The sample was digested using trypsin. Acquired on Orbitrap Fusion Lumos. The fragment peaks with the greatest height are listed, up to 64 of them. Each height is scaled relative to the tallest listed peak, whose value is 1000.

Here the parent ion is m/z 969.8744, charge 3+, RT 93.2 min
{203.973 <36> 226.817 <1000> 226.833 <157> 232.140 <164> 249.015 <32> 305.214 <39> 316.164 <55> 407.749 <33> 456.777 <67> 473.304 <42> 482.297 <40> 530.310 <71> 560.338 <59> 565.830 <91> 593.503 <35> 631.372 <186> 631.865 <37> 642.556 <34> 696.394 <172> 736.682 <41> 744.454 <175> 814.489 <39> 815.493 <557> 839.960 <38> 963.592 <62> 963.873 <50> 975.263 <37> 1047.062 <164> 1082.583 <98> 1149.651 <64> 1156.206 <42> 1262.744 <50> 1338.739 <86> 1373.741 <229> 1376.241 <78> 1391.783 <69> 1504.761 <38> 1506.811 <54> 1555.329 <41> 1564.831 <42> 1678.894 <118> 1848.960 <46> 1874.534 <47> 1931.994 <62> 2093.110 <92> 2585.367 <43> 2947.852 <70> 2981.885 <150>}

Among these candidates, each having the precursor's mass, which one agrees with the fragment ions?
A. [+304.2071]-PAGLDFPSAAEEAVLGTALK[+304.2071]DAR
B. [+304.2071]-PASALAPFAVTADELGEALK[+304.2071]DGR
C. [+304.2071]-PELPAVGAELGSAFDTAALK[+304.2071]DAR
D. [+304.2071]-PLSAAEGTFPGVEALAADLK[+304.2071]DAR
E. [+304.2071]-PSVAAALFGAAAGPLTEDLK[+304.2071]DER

Option: B; peptide: [+304.2071]-PASALAPFAVTADELGEALK[+304.2071]DGR.

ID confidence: high
Fragment ions:
m/z 815.49: b6
m/z 631.37: b4
m/z 744.45: b5
m/z 696.39: y10^2
m/z 232.14: y2
m/z 1047.06: y17^2
m/z 1678.89: y13
m/z 1082.58: y18^2
m/z 2093.11: y17
m/z 1338.74: b21^2
m/z 1391.78: y10
m/z 1149.65: y8
m/z 963.59: y6
m/z 560.34: b3
m/z 316.16: internal APF
m/z 1506.81: y11
m/z 963.87: parent-H2O^3
m/z 1262.74: y9
m/z 473.30: b2
m/z 482.30: y6^2
m/z 305.21: intact tag
m/z 839.96: y13^2
m/z 631.87: y9^2